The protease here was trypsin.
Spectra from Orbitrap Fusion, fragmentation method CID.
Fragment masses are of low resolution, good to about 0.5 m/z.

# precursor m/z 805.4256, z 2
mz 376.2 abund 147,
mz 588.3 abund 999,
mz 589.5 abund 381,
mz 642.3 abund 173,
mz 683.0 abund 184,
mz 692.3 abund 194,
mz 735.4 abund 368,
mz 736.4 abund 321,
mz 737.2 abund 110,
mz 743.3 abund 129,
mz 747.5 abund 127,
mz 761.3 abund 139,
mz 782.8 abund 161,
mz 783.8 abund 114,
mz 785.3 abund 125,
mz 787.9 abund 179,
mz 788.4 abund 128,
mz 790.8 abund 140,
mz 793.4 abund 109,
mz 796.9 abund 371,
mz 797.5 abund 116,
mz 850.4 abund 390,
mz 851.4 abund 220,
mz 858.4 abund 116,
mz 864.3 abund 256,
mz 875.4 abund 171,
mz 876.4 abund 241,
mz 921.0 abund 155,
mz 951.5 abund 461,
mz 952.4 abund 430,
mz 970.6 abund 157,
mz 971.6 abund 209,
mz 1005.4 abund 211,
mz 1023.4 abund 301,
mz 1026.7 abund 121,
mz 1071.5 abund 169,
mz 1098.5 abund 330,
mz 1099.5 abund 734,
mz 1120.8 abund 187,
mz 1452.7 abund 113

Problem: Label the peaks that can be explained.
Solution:
376.2: y1
588.3: y3
735.4: y4
850.4: y5
951.5: y6
1098.5: y7
692.3: y10(2+)
875.4: b9
683.0: y10-18(2+)
642.3: b7-17
743.3: b8-17
858.4: b9-17
1005.4: b10-17
851.4: y5 iso1

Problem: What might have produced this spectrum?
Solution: AGVNGLFTDFPDK(+229.16)
Reliability: confident

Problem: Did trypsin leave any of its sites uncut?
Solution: The peptide contains none.

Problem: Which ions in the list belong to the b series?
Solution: b9.